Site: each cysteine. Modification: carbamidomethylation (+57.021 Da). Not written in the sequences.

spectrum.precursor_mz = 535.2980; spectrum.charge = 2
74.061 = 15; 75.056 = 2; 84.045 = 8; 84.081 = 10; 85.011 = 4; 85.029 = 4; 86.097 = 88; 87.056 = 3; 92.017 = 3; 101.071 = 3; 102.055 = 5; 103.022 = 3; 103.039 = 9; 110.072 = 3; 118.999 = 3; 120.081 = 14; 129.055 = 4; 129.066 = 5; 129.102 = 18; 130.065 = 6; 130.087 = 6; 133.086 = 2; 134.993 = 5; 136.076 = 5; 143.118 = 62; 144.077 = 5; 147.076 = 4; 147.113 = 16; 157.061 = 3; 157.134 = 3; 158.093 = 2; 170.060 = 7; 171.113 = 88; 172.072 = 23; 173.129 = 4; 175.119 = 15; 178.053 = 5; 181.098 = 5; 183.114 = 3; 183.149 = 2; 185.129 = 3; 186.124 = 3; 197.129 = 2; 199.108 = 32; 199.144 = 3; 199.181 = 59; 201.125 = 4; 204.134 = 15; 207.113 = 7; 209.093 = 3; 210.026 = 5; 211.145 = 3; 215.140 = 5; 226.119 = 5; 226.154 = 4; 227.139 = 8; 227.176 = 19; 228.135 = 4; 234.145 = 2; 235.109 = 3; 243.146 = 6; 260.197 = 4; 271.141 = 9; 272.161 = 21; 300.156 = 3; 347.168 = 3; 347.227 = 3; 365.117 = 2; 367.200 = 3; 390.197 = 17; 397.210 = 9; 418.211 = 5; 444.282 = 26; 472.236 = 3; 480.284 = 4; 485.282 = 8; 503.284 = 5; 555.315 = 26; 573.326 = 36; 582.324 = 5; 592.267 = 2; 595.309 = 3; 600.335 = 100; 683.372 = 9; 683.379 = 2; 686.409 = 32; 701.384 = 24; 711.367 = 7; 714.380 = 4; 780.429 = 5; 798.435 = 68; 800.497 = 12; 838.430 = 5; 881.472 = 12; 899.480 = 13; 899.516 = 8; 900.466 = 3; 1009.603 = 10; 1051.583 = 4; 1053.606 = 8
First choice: GITPTPLGEGK - almost certain
Modifications: none
Backbone bonds with an ion: 8 of 10
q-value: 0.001
Observed mass: 1068.581 Da
Cleavage: one end was not made by the enzyme
Fragment ions: 74.06 = imm(T); 84.05 = imm(E-H2O); 84.08 = imm(K-NH3); 86.10 = imm(L/I); 102.06 = imm(E); 129.10 = y1-H2O; 130.09 = y1-NH3; 143.12 = a2; 147.11 = y1; 171.11 = b2; 181.10 = internal-TP-H2O; 183.15 = internal-PL-CO; 186.12 = y2-H2O; 197.13 = internal-IT-H2O; 199.11 = internal-TP; 204.13 = y2; 211.15 = internal-PL; 215.14 = internal-IT; 272.16 = b3; 300.16 = internal-TPT; 390.20 = y4; 397.21 = internal-TPTP; 503.28 = y5; 582.32 = y6-H2O; 595.31 = internal-PTPLGE; 600.34 = y6; 683.37 = y7-H2O; 701.38 = y7; 780.43 = y8-H2O; 798.44 = y8; 881.47 = y9-H2O; 899.48 = y9

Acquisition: Organisms in this study: Chlamydomonas reinhardtii and Saccharomyces cerevisiae. The sample: material: cell lysate; medium: full medium with 2% glucose; extract: GFP-Trap co-immunoprecipitation, on-bead tryptic digest. Enzyme: trypsin. Measured on Q Exactive HF. Fragment peaks have been charge-reduced to 1+ wherever their charge could be determined.